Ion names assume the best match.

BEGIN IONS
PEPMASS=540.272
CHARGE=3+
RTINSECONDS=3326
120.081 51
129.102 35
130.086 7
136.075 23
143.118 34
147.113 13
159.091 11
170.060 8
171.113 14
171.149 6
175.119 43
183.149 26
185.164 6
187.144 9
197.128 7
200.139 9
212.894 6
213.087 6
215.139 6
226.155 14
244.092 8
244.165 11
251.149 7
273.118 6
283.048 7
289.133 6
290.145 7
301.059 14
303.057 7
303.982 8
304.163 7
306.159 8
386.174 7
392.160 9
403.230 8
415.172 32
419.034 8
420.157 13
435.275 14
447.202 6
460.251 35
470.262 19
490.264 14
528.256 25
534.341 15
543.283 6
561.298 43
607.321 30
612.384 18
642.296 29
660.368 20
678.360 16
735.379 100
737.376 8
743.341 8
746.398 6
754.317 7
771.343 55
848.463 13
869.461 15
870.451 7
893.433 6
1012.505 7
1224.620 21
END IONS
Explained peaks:
y1 +R: 175.119
y2 +D: 290.145
y3 +L: 403.230
y4 +G: 460.251
y5 +F: 607.321
y5 2+: 304.163
y6 +A: 678.360
y7 +G: 735.379
y8 +L: 848.463
b4: 415.172
b5 +L: 528.256
b6 +N: 642.296
b7 +E: 771.343
b7 2+: 386.174
y2-NH3: 273.118
b7-NH3: 754.317
internal LG-CO: 143.118
internal LG: 171.113
internal NE: 244.092
internal LNEL: 470.262
F immonium: 120.081
Y immonium: 136.075
Candidate sequences:
1. HGGYLNELGAFGLDR (99%)
Modifications: none | Monoisotopic mass: 1617.7900 Da | Share of listed intensity explained: 54% | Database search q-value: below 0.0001 | Protein match: Multiple epidermal growth factor-like domains protein 10 (MEGF10, Q96KG7) | Location: 986-1000 | Taxon: Homo sapiens | Measured neutral mass: 1617.794 Da

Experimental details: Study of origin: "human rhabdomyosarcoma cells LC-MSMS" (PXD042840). The sample was sourced from Homo sapiens. Sample conditions: run type: blank. Digestion protease: trypsin. Setup: Q Exactive HF, HCD.